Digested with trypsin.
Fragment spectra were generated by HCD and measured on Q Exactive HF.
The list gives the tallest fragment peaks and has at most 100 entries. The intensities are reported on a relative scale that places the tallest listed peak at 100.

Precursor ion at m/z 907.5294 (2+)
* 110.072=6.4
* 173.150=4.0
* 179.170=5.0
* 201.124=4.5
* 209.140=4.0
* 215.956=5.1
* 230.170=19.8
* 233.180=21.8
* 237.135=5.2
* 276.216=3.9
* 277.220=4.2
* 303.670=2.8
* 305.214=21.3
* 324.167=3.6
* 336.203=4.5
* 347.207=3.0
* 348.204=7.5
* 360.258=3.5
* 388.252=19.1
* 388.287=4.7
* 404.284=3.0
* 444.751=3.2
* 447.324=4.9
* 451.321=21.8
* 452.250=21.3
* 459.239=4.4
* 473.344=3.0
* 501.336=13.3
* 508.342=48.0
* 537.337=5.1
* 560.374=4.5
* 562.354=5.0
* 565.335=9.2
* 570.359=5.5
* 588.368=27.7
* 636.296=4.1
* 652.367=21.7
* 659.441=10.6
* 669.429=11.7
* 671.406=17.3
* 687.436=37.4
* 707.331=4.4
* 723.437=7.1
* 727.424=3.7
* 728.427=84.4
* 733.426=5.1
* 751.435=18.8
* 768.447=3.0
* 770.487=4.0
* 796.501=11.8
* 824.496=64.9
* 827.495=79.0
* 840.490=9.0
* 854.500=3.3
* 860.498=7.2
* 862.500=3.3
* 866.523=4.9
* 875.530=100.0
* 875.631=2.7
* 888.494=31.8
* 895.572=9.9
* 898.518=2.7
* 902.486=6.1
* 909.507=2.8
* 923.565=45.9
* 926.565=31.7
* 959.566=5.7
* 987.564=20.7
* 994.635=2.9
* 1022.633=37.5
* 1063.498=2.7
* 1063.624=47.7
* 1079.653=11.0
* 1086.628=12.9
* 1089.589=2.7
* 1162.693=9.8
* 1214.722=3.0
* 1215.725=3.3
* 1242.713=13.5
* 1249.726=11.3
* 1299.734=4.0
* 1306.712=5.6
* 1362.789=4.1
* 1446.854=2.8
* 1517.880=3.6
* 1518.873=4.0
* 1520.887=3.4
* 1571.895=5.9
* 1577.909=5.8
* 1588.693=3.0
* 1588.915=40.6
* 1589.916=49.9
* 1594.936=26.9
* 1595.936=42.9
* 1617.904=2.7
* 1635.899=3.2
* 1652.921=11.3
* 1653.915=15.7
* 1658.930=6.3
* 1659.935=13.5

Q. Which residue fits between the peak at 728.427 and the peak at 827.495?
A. Gap 99.068: valine (V), residue mass 99.068.

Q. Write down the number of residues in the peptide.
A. A total of 11 residues.

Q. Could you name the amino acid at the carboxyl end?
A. Lysine [K].

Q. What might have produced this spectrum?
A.
1. (tmtpro)-M(ox)LSVHVVGYGK(tmtpro): 99%

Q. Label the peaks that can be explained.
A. 110.072 -> imm(H); 305.214 -> cleaved tag; 324.167 -> SVH internal; 336.203 -> VHV internal; 444.751 -> b5^2; 451.321 -> y1; 452.250 -> b1; 501.336 -> b2-64; 508.342 -> y2; 537.337 -> a2; 565.335 -> b2; 588.368 -> b3-64; 652.367 -> b3; 671.406 -> y3; 687.436 -> b4-64; 723.437 -> a4; 728.427 -> y4; 733.426 -> b4-18; 751.435 -> b4; 824.496 -> b5-64; 827.495 -> y5; 860.498 -> a5; 875.530 -> prec-64^2; 888.494 -> b5; 898.518 -> prec-18^2; 923.565 -> b6-64; 926.565 -> y6; 959.566 -> a6; 987.564 -> b6; 1022.633 -> b7-64; 1063.624 -> y7; 1079.653 -> b8-64; 1086.628 -> b7; 1162.693 -> y8; 1242.713 -> b9-64; 1249.726 -> y9; 1299.734 -> b10-64; 1306.712 -> b9

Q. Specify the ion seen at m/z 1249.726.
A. The ion at m/z 1249.726 is y9, corresponding to the last 9 residues (SVHVVGYGK), charge 1+.